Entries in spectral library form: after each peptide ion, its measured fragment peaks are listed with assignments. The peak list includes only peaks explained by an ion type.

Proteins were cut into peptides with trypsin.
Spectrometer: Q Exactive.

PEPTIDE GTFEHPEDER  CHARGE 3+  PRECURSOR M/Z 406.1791
- 120.08;387 <imm(F)>
- 131.08;291 <a2>
- 159.08;129 <b2>
- 175.12;278 <y1>
- 221.13;75 <internal TF-CO>
- 227.10;133 <internal PE>
- 235.12;79 <internal HP>
- 239.11;39 <internal EH-CO>
- 249.10;172 <internal EH-H2O>
- 249.12;62 <internal TF>
- 267.11;207 <internal EH>
- 304.16;911 <y2>
- 323.15;243 <y5^2>
- 342.13;131 <internal PED>
- 391.68;135 <y6^2>
- 396.17;68 <internal FEH-H2O>
- 414.18;165 <internal FEH>
- 419.19;126 <y3>
- 479.19;60 <internal HPED>
- 548.23;172 <y4>
- 645.28;1000 <y5>
- 782.34;73 <y6>
Match confidence: confident